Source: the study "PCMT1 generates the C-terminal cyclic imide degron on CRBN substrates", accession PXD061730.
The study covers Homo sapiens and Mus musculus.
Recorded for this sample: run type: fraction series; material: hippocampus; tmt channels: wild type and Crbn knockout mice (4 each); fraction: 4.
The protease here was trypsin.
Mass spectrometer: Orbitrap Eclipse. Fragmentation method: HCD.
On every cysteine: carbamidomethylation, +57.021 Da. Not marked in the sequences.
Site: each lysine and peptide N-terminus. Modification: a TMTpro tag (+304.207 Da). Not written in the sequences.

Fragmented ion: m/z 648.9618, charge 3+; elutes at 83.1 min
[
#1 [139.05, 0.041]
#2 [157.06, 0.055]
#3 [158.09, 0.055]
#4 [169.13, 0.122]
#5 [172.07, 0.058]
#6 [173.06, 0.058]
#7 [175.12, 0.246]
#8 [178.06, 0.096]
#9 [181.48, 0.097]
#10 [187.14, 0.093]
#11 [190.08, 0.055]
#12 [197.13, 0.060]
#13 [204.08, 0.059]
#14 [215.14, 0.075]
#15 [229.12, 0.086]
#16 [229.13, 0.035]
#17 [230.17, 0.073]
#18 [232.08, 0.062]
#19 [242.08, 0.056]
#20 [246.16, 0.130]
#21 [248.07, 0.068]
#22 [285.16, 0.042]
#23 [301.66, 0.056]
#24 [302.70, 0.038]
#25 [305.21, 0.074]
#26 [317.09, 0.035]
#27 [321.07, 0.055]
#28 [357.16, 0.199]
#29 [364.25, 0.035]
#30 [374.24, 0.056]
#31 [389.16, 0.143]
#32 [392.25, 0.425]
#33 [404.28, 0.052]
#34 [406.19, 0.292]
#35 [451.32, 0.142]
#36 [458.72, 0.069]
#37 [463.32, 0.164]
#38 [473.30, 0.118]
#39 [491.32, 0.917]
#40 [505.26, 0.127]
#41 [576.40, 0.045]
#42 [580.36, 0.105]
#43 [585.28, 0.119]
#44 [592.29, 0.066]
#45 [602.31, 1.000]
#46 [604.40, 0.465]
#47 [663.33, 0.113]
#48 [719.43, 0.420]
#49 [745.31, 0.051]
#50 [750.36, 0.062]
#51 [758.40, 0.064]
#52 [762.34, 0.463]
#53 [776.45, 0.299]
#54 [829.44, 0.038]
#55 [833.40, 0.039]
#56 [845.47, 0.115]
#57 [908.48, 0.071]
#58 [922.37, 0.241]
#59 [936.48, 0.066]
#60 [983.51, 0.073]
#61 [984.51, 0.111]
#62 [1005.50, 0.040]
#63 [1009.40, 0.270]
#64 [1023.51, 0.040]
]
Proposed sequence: SVLDGCSCCPVCAR (0.99)
Mods: only the fixed ones | Molecular formula: C70[13C]7H130N22[15N]2O26S4 | Calculated monoisotopic mass: 1943.8646 Da | Share of listed intensity explained: 79% | Species: Mus musculus
Matched peaks:
175.12  y1
246.16  y2
406.19  y3
505.26  y4
602.31  y5
301.66  y5 2+
762.34  y6
922.37  y7
1009.40  y8
392.25  b1
491.32  b2
604.40  b3
719.43  b4
776.45  b5
936.48  b6
1023.51  b7
158.09  y1-NH3
229.13  y2-NH3
389.16  y3-NH3
585.28  y5-NH3
745.31  y6-NH3
473.30  b2-H2O
1005.50  b7-H2O
364.25  a1
463.32  a2
576.40  a3
908.48  a6
169.13  int PV-CO
173.06  int DG
197.13  int PV
204.08  int CA-CO
229.12  int LD
232.08  int CA
248.07  int CS
321.07  int CC
357.16  int CPV
305.21  intact tag